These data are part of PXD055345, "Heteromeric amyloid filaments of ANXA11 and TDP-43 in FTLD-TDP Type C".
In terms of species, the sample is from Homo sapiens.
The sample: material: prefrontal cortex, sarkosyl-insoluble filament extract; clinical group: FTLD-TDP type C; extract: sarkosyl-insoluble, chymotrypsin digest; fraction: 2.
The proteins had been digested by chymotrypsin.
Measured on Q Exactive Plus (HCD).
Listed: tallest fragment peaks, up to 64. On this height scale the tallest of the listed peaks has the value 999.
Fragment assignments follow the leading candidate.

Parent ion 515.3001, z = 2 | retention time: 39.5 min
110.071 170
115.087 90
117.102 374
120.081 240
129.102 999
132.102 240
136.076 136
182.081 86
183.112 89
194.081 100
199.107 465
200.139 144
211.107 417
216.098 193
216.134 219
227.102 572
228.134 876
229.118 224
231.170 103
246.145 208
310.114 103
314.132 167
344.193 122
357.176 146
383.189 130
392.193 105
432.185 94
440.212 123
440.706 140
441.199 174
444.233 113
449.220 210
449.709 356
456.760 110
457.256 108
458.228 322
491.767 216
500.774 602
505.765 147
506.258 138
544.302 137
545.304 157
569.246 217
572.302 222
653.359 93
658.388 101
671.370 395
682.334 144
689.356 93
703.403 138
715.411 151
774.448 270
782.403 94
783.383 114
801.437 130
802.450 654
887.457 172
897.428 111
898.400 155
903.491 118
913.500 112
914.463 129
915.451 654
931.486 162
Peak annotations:
ion	m/z
y1	132.102
y2	231.170
y6	703.403
b2	228.134
y8-17	913.500
y8-18^2	456.760
y8-17^2	457.256
b2-17	211.107
b7-17	782.403
a2	200.139
ID: VQVEQSKVL (confidence 80%)